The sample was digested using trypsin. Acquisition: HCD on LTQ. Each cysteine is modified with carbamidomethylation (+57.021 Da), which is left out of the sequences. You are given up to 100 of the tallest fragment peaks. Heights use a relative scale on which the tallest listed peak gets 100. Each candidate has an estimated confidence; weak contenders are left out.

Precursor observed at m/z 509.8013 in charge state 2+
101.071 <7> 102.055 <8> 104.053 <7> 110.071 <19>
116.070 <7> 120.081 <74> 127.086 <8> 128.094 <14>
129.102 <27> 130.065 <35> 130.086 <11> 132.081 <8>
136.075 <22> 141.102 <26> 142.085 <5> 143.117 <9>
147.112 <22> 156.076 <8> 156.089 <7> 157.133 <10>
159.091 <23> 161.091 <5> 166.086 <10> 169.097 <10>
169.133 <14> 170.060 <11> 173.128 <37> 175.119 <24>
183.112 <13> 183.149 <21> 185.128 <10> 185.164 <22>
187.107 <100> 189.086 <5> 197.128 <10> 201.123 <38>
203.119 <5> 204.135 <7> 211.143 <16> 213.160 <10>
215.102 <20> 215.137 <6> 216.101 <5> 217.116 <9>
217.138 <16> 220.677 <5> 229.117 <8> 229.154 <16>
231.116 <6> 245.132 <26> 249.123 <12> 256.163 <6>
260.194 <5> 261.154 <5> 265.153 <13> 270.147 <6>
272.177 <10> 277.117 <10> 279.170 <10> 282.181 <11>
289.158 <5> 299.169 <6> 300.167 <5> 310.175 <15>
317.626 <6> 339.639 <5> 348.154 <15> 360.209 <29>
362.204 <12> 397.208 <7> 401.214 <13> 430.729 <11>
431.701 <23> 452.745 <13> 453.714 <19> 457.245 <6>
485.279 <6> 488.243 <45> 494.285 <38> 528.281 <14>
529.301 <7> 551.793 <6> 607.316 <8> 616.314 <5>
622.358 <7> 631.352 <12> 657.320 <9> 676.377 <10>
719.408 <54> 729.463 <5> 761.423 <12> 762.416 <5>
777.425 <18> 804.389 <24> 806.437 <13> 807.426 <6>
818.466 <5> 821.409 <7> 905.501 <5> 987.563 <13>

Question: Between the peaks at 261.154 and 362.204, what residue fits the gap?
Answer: The observed gap, 101.050, agrees with the residue mass of threonine (T), 101.048.

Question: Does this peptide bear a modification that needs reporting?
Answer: No.

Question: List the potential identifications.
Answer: LSVPLFTGGK
Probability: 0.99

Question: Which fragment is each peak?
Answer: immonium F 120.081, y1-H2O 129.102, y1-NH3 130.086, y1 147.112, a2 173.128, b2-H2O 183.112, y2-NH3 187.107, b2 201.123, y2 204.135, y3 261.154, b3-H2O 282.181, y7(2+) 360.209, y4 362.204, y6 622.358, y7 719.408, y8 818.466, y9 905.501

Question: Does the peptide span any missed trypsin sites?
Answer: Zero missed sites.

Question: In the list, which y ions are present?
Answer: y1, y2, y3, y4, y6, y7, y8 and y9.